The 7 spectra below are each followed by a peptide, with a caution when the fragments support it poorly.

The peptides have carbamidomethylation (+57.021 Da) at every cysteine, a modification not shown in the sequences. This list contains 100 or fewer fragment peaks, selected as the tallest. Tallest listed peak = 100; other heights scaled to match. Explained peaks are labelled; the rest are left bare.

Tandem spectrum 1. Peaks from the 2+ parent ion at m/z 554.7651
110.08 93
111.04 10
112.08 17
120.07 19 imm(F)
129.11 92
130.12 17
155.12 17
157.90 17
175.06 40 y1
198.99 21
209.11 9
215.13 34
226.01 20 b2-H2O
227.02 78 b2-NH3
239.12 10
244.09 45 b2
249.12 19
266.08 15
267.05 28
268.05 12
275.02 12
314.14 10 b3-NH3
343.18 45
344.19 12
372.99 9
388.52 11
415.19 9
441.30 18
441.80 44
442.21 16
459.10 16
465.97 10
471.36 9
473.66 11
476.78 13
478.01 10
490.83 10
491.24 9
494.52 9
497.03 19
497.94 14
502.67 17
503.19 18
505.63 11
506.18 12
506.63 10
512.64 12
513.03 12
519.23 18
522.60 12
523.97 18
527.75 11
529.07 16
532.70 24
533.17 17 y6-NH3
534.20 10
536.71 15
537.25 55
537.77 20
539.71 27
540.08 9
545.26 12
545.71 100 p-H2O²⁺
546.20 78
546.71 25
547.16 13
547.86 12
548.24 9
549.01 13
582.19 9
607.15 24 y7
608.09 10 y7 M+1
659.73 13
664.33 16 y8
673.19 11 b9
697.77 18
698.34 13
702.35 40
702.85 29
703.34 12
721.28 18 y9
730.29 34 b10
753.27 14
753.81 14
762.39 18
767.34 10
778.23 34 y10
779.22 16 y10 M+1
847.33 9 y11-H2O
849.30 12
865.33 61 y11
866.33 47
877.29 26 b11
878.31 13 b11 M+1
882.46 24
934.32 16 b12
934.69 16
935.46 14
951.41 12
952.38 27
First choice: SRSGGGGGGGFGR (0.99)
Error: -1.2 ppm; Intensity explained: 28%; Backbone bonds with an ion: 9 of 12; Protein match: Keratin, type II cytoskeletal 5 (KRT5, P13647); Residues: 36-48; Protein's organism: Homo sapiens; Peptide ends: one end was not made by the enzyme

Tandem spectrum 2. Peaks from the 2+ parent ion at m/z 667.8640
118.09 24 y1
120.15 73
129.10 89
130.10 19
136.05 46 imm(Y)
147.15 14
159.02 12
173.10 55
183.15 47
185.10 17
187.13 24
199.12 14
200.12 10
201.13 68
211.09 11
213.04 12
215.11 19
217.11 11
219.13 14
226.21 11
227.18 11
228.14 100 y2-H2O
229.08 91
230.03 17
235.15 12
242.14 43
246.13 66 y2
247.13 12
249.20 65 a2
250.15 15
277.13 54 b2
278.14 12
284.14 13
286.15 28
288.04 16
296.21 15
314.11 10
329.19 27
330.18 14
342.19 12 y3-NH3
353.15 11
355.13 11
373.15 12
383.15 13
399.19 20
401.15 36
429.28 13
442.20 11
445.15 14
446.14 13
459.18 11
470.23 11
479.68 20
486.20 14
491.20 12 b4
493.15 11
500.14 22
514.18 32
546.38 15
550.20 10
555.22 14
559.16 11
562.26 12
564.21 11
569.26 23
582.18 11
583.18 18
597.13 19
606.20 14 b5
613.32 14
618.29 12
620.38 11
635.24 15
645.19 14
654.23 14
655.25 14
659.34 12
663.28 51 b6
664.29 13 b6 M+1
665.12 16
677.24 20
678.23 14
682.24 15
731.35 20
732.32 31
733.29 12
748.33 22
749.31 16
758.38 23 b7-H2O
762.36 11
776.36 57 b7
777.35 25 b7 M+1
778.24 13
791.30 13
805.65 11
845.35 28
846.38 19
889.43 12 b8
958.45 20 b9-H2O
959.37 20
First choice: IYVDDGLISLQV (0.99)
Error: +0.4 ppm; Intensity explained: 26%; Backbone bonds with an ion: 8 of 11; Protein match: Pyruvate kinase PKM (PKM, P14618); Residues: 174-185; Protein's organism: Homo sapiens; Peptide ends: one end was not made by the enzyme

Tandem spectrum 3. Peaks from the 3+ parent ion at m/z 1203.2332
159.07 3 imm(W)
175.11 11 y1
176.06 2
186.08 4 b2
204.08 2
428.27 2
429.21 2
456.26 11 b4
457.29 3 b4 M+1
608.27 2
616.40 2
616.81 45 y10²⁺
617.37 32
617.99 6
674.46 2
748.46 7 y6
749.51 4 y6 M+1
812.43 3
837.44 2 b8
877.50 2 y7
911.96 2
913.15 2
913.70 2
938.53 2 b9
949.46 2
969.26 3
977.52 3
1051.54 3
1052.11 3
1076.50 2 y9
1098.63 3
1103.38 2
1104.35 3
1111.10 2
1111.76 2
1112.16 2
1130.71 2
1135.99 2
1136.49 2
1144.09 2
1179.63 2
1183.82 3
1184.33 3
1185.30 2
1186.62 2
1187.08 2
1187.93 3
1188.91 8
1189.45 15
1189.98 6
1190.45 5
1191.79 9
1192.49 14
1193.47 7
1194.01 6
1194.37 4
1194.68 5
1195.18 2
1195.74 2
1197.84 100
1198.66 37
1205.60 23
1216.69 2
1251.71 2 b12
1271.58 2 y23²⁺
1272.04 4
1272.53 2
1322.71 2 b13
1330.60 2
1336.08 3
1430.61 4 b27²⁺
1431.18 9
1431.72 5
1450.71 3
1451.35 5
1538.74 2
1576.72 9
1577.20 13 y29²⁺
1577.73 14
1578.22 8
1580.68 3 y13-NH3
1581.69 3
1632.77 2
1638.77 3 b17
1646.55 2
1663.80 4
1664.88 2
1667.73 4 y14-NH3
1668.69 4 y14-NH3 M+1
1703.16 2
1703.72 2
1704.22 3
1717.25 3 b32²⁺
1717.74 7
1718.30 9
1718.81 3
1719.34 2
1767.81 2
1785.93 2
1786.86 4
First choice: GQNRPGVQTQGQATGSAWVSSYDRQAESQSQE[+14.0157]R (0.85)
Error: -0.5 ppm; Intensity explained: 22%; Backbone bonds with an ion: 13 of 32; Protein match: Cornulin (CRNN, Q9UBG3); Residues: 146-178; Protein's organism: Homo sapiens

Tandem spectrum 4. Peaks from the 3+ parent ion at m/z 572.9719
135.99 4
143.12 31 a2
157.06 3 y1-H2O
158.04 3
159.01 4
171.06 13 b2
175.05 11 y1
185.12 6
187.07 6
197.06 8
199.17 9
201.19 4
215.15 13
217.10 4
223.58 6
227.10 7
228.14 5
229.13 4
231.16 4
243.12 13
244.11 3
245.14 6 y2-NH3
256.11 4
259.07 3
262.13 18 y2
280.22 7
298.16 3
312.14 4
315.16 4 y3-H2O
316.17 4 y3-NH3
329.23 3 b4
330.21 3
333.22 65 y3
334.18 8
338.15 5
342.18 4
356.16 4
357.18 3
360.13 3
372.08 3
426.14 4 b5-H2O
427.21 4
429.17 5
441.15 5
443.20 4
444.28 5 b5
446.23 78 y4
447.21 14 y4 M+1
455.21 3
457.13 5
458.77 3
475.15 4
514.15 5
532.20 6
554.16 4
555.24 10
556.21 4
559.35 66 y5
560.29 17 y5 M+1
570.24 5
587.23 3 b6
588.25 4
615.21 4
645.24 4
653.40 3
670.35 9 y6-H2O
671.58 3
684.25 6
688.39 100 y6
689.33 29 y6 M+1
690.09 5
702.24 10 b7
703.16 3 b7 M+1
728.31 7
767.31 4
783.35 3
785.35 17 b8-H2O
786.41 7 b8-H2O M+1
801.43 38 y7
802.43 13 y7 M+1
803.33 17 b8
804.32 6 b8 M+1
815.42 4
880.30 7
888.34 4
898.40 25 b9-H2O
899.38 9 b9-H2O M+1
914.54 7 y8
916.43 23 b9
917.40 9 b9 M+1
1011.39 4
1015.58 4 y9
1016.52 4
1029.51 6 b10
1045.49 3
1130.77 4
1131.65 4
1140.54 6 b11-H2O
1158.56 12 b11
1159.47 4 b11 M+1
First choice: GLGTDE[+14.0157]DTLIEILASR (0.80); GLGTDED[+14.0157]TLIEILASR (0.10)
The peaks do not settle the modification site.
Protein match: Annexin A1 (ANXA1, P04083); Residues: 129-144; Protein's organism: Homo sapiens

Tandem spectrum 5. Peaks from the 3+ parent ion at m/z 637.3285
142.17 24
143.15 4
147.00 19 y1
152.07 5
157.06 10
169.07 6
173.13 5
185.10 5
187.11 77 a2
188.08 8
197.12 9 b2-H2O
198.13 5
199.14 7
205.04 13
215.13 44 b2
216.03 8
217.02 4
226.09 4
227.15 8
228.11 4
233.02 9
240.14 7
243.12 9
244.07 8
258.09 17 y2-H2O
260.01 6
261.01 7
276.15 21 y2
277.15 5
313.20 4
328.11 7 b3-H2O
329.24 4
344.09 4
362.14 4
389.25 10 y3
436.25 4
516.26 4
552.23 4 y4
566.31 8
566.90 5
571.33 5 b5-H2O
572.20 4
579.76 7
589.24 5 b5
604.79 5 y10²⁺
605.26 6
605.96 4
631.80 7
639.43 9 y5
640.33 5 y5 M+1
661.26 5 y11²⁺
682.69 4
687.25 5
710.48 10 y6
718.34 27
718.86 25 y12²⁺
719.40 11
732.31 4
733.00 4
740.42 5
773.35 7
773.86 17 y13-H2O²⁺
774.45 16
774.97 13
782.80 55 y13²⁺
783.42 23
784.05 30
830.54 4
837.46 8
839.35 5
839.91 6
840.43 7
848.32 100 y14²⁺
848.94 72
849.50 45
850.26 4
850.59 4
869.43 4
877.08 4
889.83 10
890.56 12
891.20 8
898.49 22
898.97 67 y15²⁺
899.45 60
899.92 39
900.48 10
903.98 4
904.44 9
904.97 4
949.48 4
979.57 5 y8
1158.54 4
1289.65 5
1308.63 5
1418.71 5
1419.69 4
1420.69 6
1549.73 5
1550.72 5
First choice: ITMQN[+0.9840]LNDRLASYLEK (0.65); ITMQ[+0.9840]NLNDRLASYLEK (0.30)
The peaks do not settle the modification site.
Protein match: Keratin, type I cytoskeletal 13 (KRT13, P13646); Residues: 106-121; Protein's organism: Homo sapiens

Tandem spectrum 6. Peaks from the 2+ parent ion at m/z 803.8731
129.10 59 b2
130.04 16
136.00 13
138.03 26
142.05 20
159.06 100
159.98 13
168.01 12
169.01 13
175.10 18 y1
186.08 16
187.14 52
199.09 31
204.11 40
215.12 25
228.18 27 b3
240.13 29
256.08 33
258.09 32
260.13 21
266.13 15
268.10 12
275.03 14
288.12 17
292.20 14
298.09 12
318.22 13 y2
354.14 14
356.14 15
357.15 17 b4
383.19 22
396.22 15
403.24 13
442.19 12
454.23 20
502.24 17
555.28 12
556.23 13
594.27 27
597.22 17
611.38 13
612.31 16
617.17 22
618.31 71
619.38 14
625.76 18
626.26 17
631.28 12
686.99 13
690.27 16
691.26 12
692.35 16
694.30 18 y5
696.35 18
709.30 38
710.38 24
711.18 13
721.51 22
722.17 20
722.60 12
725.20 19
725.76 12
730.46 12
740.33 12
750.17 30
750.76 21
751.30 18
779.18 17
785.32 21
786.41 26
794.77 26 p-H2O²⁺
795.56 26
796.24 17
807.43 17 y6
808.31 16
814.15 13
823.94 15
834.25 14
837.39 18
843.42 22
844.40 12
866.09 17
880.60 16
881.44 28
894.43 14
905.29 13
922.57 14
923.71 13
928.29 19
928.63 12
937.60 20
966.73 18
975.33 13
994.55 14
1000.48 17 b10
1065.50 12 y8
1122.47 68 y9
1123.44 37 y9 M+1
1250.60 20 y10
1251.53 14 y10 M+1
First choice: GAVEKGEELSCEE[+14.0157]R (0.75); GAVEKGEELSCE[+14.0157]ER (0.10)
The peaks do not settle the modification site.
Protein match: 14-3-3 protein sigma (SFN, P31947); Residues: 28-41; Protein's organism: Homo sapiens

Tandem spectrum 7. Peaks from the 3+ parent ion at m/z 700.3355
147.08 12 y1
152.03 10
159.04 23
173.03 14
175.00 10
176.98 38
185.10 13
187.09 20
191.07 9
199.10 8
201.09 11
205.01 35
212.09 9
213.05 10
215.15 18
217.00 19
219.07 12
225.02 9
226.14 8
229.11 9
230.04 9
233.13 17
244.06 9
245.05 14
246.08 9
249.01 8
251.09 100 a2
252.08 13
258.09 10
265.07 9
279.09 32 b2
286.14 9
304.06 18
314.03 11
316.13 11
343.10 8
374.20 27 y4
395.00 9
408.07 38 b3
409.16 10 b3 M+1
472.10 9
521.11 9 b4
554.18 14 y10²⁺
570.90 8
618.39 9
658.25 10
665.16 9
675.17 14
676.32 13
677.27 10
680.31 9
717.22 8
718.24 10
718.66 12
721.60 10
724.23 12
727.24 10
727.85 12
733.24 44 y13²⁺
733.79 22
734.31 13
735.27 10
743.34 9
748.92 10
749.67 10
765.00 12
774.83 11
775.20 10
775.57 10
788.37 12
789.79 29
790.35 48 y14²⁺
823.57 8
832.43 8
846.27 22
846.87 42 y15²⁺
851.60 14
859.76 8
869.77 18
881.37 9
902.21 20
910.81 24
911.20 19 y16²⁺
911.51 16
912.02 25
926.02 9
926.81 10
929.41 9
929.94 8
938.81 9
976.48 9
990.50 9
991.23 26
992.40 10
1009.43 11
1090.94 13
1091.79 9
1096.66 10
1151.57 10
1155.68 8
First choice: DYELIDQDARDLYDAGVK (0.99)
Error: -0.4 ppm; Intensity explained: 26%; Backbone bonds with an ion: 7 of 17; Protein match: Annexin A2 (ANXA2, P07355); Residues: 187-204; Protein's organism: Homo sapiens; Peptide ends: one end was not made by the enzyme

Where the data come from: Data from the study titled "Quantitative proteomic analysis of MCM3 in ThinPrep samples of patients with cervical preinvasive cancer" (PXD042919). Species of origin: Homo sapiens. The sample was digested using trypsin. Fragments were measured at unit resolution, so match them within 0.5 m/z.